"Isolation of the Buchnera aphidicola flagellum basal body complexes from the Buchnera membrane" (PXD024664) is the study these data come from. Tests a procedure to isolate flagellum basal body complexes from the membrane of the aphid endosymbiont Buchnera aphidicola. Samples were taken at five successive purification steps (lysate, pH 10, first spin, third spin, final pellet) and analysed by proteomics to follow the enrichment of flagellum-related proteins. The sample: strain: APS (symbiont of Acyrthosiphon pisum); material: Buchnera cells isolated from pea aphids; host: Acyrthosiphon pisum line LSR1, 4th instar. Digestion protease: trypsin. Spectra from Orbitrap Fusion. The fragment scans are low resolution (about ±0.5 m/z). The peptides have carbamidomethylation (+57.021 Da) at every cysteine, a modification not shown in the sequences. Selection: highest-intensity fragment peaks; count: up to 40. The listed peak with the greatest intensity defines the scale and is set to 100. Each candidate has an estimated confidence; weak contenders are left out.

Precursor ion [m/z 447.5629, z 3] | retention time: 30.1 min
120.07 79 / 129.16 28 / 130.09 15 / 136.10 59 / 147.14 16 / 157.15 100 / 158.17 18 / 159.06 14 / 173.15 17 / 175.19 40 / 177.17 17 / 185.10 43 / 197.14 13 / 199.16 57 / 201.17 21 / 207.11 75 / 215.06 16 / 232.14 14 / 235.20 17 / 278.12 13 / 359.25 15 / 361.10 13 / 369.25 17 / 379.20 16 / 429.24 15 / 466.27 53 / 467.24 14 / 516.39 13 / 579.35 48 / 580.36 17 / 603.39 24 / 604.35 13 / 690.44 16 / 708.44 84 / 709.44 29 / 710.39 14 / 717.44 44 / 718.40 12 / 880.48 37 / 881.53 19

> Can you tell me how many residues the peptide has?
11 residues in total.

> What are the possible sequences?
  IISFYNSFHGR, probability 0.99

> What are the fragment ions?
[(157.15, "y1-H2O"), (120.07, "F immonium"), (136.10, "Y immonium"), (199.16, "a2"), (717.44, "y6"), (185.10, "y3²⁺"), (175.19, "y1"), (880.48, "y7"), (603.39, "y5"), (881.53, "y7 13C"), (369.25, "y3"), (359.25, "y6²⁺"), (232.14, "y2"), (516.39, "y4"), (718.40, "y6 13C")]

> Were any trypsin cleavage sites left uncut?
Missed sites: 0.

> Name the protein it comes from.
Acetylornithine/succinyldiaminopimelate aminotransferase (argD, P57600), residues 134 to 144.

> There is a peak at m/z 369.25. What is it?
m/z 369.25 corresponds to y3, i.e. the last 3 residues (HGR), charge 1+.

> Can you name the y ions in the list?
y1, y2, y3, y4, y5, y6 and y7.